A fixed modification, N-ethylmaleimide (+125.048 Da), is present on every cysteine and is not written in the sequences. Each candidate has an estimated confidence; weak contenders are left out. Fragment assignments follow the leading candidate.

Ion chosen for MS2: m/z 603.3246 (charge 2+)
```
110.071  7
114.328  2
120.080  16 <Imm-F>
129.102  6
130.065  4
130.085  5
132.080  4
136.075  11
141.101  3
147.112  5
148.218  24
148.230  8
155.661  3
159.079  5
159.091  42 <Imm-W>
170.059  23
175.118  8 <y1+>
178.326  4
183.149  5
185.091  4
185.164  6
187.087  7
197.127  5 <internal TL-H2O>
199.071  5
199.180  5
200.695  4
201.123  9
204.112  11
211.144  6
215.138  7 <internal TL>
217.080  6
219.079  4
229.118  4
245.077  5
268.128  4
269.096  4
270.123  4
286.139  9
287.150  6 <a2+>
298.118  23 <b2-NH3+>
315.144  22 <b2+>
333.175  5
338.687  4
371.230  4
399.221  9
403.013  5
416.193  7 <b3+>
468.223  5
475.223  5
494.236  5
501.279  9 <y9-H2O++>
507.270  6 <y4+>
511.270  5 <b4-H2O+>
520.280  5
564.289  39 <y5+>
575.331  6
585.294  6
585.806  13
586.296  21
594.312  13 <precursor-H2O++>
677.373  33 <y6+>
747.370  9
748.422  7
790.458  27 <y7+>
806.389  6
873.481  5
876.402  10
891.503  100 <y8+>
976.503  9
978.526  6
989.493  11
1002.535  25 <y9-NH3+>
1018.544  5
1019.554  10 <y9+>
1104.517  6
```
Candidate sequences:
- WQTLLGFNAR	very high
PTMs: none; Mass error: -0.5 ppm; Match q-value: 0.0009; Observed mass: 1204.635 Da; Residues whose order the peaks leave open: F7-A9

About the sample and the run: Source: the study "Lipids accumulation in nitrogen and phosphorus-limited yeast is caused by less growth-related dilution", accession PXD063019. The study covers Yarrowia lipolytica and Rhodotorula toruloides. Experimental condition: strain: IFO0880; material: cells; method: label-free data-dependent acquisition, Orbitrap Fusion Lumos. Proteins were cut into peptides with trypsin. Which fragmentation method? HCD.